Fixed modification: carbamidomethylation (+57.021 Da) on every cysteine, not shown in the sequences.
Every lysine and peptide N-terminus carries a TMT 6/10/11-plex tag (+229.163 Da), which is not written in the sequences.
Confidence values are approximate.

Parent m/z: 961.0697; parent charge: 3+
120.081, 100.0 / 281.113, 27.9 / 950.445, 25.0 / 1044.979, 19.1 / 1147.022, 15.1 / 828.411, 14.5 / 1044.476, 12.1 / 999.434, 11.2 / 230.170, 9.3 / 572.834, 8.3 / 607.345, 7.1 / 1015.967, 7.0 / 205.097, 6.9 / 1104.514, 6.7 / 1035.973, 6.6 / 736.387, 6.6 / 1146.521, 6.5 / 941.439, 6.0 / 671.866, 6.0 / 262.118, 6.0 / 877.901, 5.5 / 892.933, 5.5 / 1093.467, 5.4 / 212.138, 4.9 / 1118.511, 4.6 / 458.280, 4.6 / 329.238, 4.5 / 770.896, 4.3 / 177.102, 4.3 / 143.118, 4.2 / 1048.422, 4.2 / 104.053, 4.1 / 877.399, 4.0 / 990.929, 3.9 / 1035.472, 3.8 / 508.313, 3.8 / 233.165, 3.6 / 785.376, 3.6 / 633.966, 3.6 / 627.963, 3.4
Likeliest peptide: VEAKEES[+79.9663]EES[+79.9663]DEDMGFGLFD (high)
Molecular formula: C111[13C]8H181N23[15N]2O51P2S; Monoisotopic mass: 2880.1743 Da; Error: +4.5 ppm; Share of listed intensity explained: 59%; Measured neutral mass: 2880.187 Da
Peak assignments: 104.053 = imm M, 120.081 = imm F, 177.102 = GF-CO internal, 205.097 = GF internal, 230.170 = tag ion, 262.118 = GFG internal, 281.113 = y2, 329.238 = b1, 458.280 = b2, 508.313 = b5++, 572.834 = b6++, 607.345 = b7-H3PO4++, 671.866 = b8-H3PO4++, 736.387 = b9-H3PO4++, 785.376 = b9++, 877.399 = b11-H3PO4++, 877.901 = b11-H3PO4++ iso1, 999.434 = b13-H3PO4++, 1048.422 = b13++, 1093.467 = b15-H3PO4++

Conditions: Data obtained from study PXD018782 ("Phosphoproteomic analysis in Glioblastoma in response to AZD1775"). Sample origin: Homo sapiens. Sample details: strain: patient-derived xenograft line GBM84; material: glioblastoma xenograft tumour tissue; health: glioblastoma; method: TMT10plex labelling. Digestion: trypsin. Fragmentation = HCD.